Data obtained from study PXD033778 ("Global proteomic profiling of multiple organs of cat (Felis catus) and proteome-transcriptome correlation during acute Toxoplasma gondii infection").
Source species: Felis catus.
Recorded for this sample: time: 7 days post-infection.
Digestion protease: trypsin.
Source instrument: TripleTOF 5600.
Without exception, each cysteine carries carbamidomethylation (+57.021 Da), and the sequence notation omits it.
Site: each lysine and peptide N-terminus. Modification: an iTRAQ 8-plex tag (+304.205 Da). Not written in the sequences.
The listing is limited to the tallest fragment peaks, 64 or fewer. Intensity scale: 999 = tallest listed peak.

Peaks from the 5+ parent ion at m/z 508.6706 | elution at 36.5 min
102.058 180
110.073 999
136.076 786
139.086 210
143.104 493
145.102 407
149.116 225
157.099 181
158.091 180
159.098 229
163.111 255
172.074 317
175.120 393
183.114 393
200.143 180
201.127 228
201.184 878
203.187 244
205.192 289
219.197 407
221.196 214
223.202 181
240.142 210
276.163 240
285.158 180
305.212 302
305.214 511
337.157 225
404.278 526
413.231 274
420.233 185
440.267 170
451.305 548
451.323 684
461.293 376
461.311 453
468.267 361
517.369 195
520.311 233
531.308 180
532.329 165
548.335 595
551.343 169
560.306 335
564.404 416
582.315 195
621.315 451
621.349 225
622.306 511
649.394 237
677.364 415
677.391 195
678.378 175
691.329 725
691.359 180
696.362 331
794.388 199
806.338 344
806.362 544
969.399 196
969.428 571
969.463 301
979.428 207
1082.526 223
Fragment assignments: immonium H (110.073), immonium Y (136.076), y1 (451.323), y2 (564.404), b1 (468.267), b3 (696.362), tag ion (305.212), b11++ (794.388), b2 (582.315), y15+++ (691.359)
Assignment: YNNPAMLHNIDQEMLK [good]
Error: -0.7 ppm | Share of listed intensity explained: 21% | Cleavages seen: 6 of 15 | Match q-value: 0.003 | Protein: COP9 signalosome complex subunit 3 (COPS3, A0ABI7Y860) | Organism: Felis catus | Order taken from the database: P4-D11, Q12-M14